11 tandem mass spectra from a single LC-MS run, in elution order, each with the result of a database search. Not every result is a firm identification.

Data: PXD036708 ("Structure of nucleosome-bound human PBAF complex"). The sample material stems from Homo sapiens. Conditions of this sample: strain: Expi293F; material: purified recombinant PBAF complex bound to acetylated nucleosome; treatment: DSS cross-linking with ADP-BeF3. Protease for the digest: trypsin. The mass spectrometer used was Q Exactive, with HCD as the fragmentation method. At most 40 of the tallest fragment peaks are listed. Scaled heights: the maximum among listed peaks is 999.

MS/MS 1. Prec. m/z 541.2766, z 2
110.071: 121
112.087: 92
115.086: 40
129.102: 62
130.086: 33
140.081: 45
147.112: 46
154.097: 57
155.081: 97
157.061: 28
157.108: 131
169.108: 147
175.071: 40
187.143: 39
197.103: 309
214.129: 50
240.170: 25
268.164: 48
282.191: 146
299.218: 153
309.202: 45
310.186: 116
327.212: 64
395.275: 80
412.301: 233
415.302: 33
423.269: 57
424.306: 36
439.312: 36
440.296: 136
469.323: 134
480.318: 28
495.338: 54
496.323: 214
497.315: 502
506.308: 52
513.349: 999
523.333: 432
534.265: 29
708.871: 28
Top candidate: no peptide assigned

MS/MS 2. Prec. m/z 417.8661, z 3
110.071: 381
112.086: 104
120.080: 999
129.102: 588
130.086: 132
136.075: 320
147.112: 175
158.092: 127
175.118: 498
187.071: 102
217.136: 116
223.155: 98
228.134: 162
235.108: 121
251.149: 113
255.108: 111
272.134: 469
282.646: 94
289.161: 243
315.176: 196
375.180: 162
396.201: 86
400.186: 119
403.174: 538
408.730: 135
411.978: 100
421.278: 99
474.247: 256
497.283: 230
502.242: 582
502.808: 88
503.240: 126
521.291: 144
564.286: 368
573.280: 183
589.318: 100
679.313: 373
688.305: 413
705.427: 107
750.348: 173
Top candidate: RDMVADFQNR - very high, 99%
Precursor error: -4.9 ppm | Species: Homo sapiens
Fragment matches: 175.118 [y1]; 289.161 [y2]; 564.286 [y4]; 282.646 [y4(2+)]; 679.313 [y5]; 750.348 [y6]; 272.134 [b2]; 403.174 [b3]; 502.242 [b4]; 573.280 [b5]; 688.305 [b6]; 158.092 [y1-NH3]; 255.108 [b2-NH3]; 375.180 [a3]; 474.247 [a4]; 187.071 [internal-AD]; 112.086 [R-NH3 immonium]; 120.080 [F immonium]

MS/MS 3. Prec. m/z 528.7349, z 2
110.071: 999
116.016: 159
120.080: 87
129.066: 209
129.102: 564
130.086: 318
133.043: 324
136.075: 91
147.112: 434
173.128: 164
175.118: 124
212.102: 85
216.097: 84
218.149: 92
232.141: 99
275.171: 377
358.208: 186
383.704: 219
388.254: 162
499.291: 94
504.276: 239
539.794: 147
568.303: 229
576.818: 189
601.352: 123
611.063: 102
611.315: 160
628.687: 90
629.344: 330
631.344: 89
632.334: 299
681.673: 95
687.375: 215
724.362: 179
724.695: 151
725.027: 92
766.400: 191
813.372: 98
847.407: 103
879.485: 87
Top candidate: NEDMSAYVK - low, 55% or anything else - low, 45%
Fragment matches: 147.112 [y1]; 813.372 [y7]; 129.102 [y1-H2O]; 130.086 [y1-NH3]; 216.097 [a2]; 136.075 [Y immonium]

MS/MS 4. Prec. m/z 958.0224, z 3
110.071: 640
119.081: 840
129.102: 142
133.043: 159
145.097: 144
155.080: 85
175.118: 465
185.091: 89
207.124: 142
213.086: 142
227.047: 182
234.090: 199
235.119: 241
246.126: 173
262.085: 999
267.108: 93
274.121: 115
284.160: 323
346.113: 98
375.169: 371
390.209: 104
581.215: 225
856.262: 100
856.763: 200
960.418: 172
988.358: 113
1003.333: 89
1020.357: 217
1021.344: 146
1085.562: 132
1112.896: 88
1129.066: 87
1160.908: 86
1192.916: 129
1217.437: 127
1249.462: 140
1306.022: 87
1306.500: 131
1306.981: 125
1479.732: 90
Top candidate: TC(+57.02)IIC(+57.02)GQPHHEEEMM(+15.99)FC(+57.02)DMC(+57.02)DR - low, 50% or TC(+57.02)IIC(+57.02)GQPHHEEEM(+15.99)MFC(+57.02)DMC(+57.02)DR - low, 40%
The peaks do not settle the modification site.
Species: Homo sapiens
Fragment matches for the first candidate: 175.118 [y1]; 581.215 [y4]; 856.262 [y6]; 1003.333 [y7]; 1020.357 [y15(2+)]; 1112.896 [y17(2+)]; 1192.916 [y18(2+)]; 1249.462 [y19(2+)]; 262.085 [b2]; 375.169 [b3]; 988.358 [y15-CH4SO(2+)]; 1160.908 [y18-CH4SO(2+)]; 234.090 [a2]; 207.124 [internal-PH-CO]; 235.119 [internal-PH]; 246.126 [internal-C(+57.02)I-CO]; 267.108 [internal-HE]; 274.121 [internal-C(+57.02)I]; 110.071 [H immonium]; 133.043 [C(cam) immonium]

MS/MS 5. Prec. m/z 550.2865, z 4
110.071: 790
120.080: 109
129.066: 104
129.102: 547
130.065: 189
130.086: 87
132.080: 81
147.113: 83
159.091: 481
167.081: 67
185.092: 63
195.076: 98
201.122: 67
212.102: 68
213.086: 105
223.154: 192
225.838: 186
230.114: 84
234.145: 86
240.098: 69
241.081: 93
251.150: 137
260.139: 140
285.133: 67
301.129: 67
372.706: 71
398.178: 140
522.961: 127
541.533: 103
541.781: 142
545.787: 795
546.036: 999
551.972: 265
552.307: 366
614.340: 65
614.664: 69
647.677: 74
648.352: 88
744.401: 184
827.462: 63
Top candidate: QETWSPFHISLKPYHISK - high, 90%
Precursor error: -6.9 ppm | Species: Homo sapiens
Fragment matches: 147.113 [y1]; 234.145 [y2]; 744.401 [y6]; 372.706 [y6(2+)]; 522.961 [y13(3+)]; 827.462 [y14(2+)]; 551.972 [y14(3+)]; 647.677 [y16(3+)]; 129.102 [y1-H2O]; 130.086 [y1-NH3]; 240.098 [b2-H2O]; 241.081 [b2-NH3]; 230.114 [a2]; 545.787 [precursor-H2O(4+)]; 546.036 [precursor-NH3(4+)]; 167.081 [internal-SP-H2O]; 185.092 [internal-SP]; 201.122 [internal-IS]; 223.154 [internal-HI-CO]; 251.150 [internal-HI]; 285.133 [internal-FH]; 301.129 [internal-YH]; 398.178 [internal-PYH]; 110.071 [H immonium]; 120.080 [F immonium]; 159.091 [W immonium]; 552.307 [y14(3+) M+1]

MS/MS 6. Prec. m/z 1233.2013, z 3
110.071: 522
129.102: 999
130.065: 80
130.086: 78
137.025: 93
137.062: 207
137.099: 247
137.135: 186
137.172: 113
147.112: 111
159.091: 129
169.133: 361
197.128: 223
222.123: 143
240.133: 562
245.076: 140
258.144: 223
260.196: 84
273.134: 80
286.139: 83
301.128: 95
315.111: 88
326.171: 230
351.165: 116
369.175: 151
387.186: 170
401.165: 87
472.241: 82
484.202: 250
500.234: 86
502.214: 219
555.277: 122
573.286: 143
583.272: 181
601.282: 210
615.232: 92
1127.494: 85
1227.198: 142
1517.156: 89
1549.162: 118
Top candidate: EKEDVPVEMSNGEPGC(+57.02)HYFEQLHYNDM(+15.99)WLK - low, 55% or anything else - low, 45%
Fragment matches: 147.112 [y1]; 260.196 [y2]; 1127.494 [y17(2+)]; 1549.162 [y25(2+)]; 258.144 [b2]; 387.186 [b3]; 502.214 [b4]; 601.282 [b5]; 129.102 [y1-H2O]; 130.086 [y1-NH3]; 1517.156 [y25-CH4SO(2+)]; 240.133 [b2-H2O]; 369.175 [b3-H2O]; 484.202 [b4-H2O]; 583.272 [b5-H2O]; 573.286 [a5]; 1227.198 [precursor-H2O(3+)]; 169.133 [internal-VP-CO]; 197.128 [internal-VP]; 245.076 [internal-ED]; 273.134 [internal-HY-CO]; 301.128 [internal-HY]; 315.111 [internal-PGC(+57.02)]; 326.171 [internal-PVE]; 472.241 [internal-KEDV]; 615.232 [internal-PGC(+57.02)HY]; 110.071 [H immonium]; 159.091 [W immonium]

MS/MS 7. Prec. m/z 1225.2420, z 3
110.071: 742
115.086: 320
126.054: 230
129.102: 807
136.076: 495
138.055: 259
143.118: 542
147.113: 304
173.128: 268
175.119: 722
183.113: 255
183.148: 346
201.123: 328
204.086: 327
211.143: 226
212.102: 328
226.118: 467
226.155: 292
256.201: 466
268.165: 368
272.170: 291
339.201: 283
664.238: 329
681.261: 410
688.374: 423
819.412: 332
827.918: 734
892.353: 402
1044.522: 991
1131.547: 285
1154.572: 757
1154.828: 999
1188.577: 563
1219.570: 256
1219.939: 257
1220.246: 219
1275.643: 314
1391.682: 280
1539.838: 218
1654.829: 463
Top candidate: QNM(+15.99)QYPNPGMGSAGNLLTEPLQQGSPQMGGQTGLR - high, 90%
Precursor error: -1.1 ppm | Species: Homo sapiens
Fragment matches: 175.119 [y1]; 688.374 [y7]; 819.412 [y8]; 1044.522 [y10]; 1131.547 [y11]; 1188.577 [y12]; 1654.829 [y16]; 827.918 [y16(2+)]; 1391.682 [y28(2+)]; 681.261 [b5]; 892.353 [b7]; 664.238 [b5-NH3]; 1219.570 [precursor-NH3(3+)]; 339.201 [internal-PLQ]; 136.076 [Y immonium]

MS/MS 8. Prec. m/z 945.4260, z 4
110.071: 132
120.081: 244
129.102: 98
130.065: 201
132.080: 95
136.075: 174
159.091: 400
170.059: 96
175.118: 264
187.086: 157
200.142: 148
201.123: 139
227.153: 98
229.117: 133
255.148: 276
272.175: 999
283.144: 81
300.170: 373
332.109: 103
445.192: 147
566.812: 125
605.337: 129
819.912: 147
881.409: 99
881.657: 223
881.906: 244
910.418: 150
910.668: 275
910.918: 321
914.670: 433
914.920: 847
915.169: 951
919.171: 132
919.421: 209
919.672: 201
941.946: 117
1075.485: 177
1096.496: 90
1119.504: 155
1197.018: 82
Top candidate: none found

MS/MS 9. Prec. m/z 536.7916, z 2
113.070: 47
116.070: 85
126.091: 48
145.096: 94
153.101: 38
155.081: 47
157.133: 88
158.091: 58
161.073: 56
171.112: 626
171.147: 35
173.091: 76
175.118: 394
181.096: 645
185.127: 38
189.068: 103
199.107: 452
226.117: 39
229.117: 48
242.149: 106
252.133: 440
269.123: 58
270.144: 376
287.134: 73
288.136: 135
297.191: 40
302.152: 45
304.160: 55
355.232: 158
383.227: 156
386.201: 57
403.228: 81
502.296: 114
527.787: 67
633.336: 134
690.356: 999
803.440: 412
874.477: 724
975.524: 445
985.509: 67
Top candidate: none found

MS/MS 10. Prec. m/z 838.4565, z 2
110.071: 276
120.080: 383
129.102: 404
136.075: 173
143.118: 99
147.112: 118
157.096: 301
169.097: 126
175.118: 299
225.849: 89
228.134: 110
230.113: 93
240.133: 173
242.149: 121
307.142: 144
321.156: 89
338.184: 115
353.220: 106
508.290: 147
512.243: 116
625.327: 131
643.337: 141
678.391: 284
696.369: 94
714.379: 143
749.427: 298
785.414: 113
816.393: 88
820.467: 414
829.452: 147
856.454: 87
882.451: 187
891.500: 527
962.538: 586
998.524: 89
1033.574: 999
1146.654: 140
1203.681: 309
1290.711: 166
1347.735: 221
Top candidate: LQGSGVTVNALHPGVAR - very low, 35% or anything else - moderate, 65%
Fragment matches: 175.118 [y1]; 749.427 [y7]; 820.467 [y8]; 1033.574 [y10]; 1290.711 [y13]; 242.149 [b2]; 643.337 [b7]; 856.454 [b9]; 625.327 [b7-H2O]; 829.452 [precursor-H2O(2+)]; 228.134 [internal-GVA]; 110.071 [H immonium]

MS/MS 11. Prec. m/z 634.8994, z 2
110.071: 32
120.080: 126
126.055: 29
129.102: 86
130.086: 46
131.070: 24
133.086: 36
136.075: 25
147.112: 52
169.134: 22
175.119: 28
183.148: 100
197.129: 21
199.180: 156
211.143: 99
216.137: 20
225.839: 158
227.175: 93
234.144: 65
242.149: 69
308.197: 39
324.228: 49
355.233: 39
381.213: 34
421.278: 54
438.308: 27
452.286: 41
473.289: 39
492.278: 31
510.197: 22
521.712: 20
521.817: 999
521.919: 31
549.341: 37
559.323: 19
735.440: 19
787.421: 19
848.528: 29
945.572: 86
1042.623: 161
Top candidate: no peptide assigned